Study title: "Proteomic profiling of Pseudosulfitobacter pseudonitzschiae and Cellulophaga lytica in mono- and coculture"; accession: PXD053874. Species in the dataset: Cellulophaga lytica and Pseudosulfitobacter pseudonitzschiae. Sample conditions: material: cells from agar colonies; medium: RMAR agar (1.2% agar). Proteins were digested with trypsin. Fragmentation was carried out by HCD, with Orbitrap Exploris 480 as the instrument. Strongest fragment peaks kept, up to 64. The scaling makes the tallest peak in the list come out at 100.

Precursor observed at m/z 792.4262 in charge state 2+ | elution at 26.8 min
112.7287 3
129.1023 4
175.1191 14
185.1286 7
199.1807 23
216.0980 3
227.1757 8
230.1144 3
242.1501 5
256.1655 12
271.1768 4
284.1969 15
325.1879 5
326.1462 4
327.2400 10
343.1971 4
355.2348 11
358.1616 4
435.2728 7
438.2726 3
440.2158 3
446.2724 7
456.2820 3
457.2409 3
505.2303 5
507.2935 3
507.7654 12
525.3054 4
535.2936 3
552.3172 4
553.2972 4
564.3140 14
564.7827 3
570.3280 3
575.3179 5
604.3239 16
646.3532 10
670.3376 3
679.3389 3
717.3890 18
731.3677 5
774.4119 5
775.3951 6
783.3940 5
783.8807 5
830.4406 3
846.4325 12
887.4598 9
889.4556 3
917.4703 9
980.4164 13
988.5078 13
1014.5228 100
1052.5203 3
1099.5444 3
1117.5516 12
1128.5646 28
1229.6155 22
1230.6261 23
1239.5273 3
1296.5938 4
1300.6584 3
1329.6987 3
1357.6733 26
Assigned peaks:
- y1 +R, 175.1191
- y4 +GTI, 446.2724
- y5 +E, 575.3179
- y6 +A, 646.3532
- y7 +A, 717.3890
- y8 +E, 846.4325
- y9 +A, 917.4703
- y10 +P, 1014.5228
- y10²⁺, 507.7654
- y11 +N, 1128.5646
- y11²⁺, 564.7827
- y12 +T, 1229.6155
- y13 +A, 1300.6584
- y14 +G, 1357.6733
- y14²⁺, 679.3389
- b2 +LI, 227.1757
- b3 +G, 284.1969
- b4 +A, 355.2348
- b5 +T, 456.2820
- b6 +N, 570.3280
- y2-NH3, 271.1768
- y14-H2O²⁺, 670.3376
- b5-H2O, 438.2726
- b6-H2O, 552.3172
- b6-NH3, 553.2972
- a2, 199.1807
- a4, 327.2400
- int TN, 216.0980
- int GAT, 230.1144
- int IGA, 242.1501
- int IGAT, 343.1971
- int PAEAA, 440.2158
- y12 iso1, 1230.6261
Candidates, best first: {"LIGATNPAEAAEGTIR": "99%"}
Modifications: none
Elemental formula: C67H114N20O24
Backbone bonds with an ion: 12 of 15
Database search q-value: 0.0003
Measured neutral mass: 1582.838 Da
Specificity: one end was not made by the enzyme